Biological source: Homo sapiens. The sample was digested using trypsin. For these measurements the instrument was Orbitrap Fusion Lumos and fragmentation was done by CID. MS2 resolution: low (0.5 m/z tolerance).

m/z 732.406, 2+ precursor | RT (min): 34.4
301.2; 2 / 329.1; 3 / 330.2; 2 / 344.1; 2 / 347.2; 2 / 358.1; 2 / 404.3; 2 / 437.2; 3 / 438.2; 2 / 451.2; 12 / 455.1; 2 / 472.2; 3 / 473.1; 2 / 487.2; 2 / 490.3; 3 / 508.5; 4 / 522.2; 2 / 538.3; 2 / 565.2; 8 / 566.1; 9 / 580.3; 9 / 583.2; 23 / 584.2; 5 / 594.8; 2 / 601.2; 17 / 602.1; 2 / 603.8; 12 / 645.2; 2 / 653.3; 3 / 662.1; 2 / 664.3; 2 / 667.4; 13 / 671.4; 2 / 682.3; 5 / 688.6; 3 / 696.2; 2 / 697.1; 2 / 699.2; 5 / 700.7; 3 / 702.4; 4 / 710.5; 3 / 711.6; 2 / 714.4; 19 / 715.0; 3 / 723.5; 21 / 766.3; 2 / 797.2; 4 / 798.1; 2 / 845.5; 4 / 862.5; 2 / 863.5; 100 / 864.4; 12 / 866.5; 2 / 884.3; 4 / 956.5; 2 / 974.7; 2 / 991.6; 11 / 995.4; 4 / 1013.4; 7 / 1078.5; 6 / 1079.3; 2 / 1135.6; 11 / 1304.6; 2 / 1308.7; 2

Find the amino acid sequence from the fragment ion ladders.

The 2+ precursor at m/z 732.406 corresponds to a neutral mass of 1462.797 Da.

y series, C-terminal end first, starting from the mass of water plus a proton (19.018):
y1 451.2: +432.2 = K(+304.21)
y2 580.3: +129.1 = E
y3 667.4: +87.1 = S
y4 766.3: +98.9 = V
y5 863.5: +97.2 = P
y6 991.6: +128.1 = Q
y7 1078.5: +86.9 = S
y8 1135.6: +57.1 = G
The whole peptide (MH+) lies 328.2 above the last y ion, matching unidentified residues

From the N-terminus, the b series, with one proton (1.007) as its origin:
b? 329.1: +328.1 = unidentified residues
b? 601.2: +272.1 = unidentified residues
b? 797.2: +196.0 = a gap that fits P + V (order open)
b? 884.3: +87.1 = S
b? 1013.4: +129.1 = E
From the last b ion up to MH+ less water: 432.4 = K(+304.21)

These singly charged ions give only part of the sequence: <328.1>GSQPVSEK[+304.2071].

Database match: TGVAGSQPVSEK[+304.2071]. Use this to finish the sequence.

Gap 328.1 -> TGVA (328.175)
Total: 1462.795 Da calculated, 1462.797 Da from the precursor.

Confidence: confident
Peak annotations: 301.2: a4, 329.1: b4, 451.2: y1, 455.1: b6-18, 487.2: y6-18^2, 580.3: y2, 583.2: b7-18, 601.2: b7, 602.1: b7 iso1, 603.8: y9^2, 653.3: y10^2, 667.4: y3, 723.5: precursor-18^2, 766.3: y4, 797.2: b9, 798.1: b9 iso1, 845.5: y5-18, 863.5: y5, 864.4: y5 iso1, 866.5: b10-18, 884.3: b10, 991.6: y6, 995.4: b11-18, 1013.4: b11, 1078.5: y7, 1135.6: y8